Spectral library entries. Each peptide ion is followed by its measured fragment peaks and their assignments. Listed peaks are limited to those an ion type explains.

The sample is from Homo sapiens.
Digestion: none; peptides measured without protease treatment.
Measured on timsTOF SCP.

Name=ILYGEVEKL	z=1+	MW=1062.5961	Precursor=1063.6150
227.176 (12)(b2) 260.199 (41)(y2) 389.237 (15)(y3) 447.267 (14)(b4) 488.312 (96)(y4) 548.309 (66)(a5) 558.296 (44)(b5-H2O) 576.301 (66)(b5) 599.346 (14)(y5-H2O) 674.374 (51)(y6)
675.377 (100)(b6) 804.417 (24)(b7) 819.423 (20)(y7-H2O) 837.442 (73)(y7)
Estimated probability: 99%